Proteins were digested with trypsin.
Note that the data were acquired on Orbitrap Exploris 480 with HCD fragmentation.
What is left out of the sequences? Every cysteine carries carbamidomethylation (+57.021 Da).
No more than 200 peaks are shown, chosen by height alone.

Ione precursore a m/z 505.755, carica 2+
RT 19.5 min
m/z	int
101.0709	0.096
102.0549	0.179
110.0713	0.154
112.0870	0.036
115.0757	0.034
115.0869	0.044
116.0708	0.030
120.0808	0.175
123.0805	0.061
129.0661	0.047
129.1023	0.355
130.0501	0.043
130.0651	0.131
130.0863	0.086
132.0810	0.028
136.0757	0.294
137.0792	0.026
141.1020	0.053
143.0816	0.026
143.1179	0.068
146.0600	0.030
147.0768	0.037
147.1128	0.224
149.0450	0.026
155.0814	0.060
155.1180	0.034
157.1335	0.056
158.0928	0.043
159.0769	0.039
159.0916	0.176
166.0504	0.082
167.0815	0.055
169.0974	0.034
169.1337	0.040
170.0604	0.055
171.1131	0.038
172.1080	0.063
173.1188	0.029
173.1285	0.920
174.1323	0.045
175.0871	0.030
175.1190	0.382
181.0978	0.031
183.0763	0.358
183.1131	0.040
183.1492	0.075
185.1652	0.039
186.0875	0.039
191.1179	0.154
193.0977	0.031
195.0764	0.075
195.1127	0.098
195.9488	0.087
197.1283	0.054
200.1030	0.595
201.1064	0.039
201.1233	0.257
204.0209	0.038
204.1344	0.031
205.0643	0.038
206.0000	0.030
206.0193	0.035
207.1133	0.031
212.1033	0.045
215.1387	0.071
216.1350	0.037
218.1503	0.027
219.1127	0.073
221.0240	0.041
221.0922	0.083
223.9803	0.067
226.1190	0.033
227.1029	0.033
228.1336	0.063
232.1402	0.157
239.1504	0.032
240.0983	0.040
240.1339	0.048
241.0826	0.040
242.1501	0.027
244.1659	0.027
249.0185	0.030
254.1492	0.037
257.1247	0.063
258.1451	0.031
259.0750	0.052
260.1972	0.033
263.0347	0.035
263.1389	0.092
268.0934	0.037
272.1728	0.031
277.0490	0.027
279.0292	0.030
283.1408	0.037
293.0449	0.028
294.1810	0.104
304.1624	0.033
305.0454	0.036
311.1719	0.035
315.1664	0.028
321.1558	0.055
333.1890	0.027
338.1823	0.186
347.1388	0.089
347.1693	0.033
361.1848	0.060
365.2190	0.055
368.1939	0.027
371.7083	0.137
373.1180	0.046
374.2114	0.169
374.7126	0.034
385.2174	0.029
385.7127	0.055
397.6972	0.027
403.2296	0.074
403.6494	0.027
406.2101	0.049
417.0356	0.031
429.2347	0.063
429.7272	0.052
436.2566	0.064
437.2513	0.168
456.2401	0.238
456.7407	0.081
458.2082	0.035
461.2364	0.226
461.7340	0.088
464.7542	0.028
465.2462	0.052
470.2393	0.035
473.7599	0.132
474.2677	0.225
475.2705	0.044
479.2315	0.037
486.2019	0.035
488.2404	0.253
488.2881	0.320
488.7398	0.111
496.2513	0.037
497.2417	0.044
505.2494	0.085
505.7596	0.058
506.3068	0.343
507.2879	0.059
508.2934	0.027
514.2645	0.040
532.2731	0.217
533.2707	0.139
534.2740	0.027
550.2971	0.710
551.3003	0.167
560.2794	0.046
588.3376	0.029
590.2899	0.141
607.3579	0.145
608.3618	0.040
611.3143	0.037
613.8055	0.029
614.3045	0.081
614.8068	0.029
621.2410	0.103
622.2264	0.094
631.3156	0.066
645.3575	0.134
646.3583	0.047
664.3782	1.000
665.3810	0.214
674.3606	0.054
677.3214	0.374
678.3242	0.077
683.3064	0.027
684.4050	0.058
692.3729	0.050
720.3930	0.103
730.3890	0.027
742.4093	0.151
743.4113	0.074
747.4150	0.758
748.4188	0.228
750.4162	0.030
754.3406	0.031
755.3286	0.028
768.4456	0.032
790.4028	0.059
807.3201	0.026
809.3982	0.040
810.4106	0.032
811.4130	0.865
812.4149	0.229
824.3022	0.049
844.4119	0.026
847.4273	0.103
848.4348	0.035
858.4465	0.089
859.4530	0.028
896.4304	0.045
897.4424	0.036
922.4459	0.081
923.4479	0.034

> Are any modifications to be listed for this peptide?
Yes. Present: oxidation on M3.

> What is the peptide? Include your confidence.
AQM[Oxidation]GGLVYR [0.90]

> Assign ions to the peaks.
| m/z | ion |
|---|---|
| 101.0709 | imm. Q |
| 112.0870 | imm. R-NH3 |
| 136.0757 | imm. Y |
| 137.0792 | imm. Y iso1 |
| 158.0928 | y1-NH3 |
| 172.1080 | a2 |
| 175.1190 | y1 |
| 183.0763 | b2-NH3 |
| 200.1030 | b2 |
| 201.1064 | b2 iso1 |
| 228.1336 | internal-GGL |
| 283.1408 | b3-CH4SO |
| 321.1558 | y2-NH3 |
| 338.1823 | y2 |
| 347.1388 | b3 |
| 374.2114 | y7-CH4SO(2+) |
| 374.7126 | y7-CH4SO(2+) iso1 |
| 397.6972 | y7-NH3(2+) |
| 406.2101 | y7(2+) |
| 437.2513 | y3 |
| 470.2393 | y8(2+) |
| 473.7599 | prec-CH4SO(2+) |
| 497.2417 | prec-NH3(2+) |
| 505.7596 | prec(2+) |
| 607.3579 | y5 |
| 608.3618 | y5 iso1 |
| 664.3782 | y6 |
| 665.3810 | y6 iso1 |
| 747.4150 | y7-CH4SO |
| 748.4188 | y7-CH4SO iso1 |
| 811.4130 | y7 |
| 812.4149 | y7 iso1 |
| 922.4459 | y8-NH3 |
| 923.4479 | y8-NH3 iso1 |

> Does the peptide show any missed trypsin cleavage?
None were missed.

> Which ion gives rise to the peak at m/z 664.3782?
The signal at m/z 664.3782 corresponds to y6, namely the last 6 residues (GGLVYR), charge 1+.